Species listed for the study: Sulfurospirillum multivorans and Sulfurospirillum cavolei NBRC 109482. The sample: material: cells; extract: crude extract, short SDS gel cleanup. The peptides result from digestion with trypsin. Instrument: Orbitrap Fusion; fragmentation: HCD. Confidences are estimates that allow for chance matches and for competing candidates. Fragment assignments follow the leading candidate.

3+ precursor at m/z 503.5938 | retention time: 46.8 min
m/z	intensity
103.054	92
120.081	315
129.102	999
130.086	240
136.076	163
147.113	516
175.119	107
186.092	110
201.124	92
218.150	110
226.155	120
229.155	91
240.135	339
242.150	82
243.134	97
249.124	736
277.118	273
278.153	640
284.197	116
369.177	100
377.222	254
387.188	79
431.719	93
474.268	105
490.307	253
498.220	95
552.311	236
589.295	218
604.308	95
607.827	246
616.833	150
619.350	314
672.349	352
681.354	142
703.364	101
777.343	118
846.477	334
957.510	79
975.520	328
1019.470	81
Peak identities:
* 147.11 = y1 +K
* 278.15 = y2 +M
* 377.22 = y3 +V
* 490.31 = y4 +L
* 619.35 = y5 +E
* 846.48 = y8 +GGL
* 975.52 = y9 +E
* 552.31 = y10²⁺ +K
* 616.83 = y11²⁺ +E
* 681.35 = y12²⁺ +E
* 277.12 = b2 +FE
* 777.34 = b7
* 1019.47 = b9 +LE
* 129.10 = y1-H2O
* 130.09 = y1-NH3
* 957.51 = y9-H2O
* 607.83 = y11-H2O²⁺
* 672.35 = y12-H2O²⁺
* 249.12 = a2
* 243.13 = int. LE
* 369.18 = int. EEK-H2O
* 387.19 = int. EEK
* 120.08 = F immonium
Ranked matches: {"FEEKEGGLELVMK": "99%"}
Chemical formula: C67H109N15O22S | Matched intensity: 76% | Bond coverage: 11 of 12 | Residues the ladder does not order: none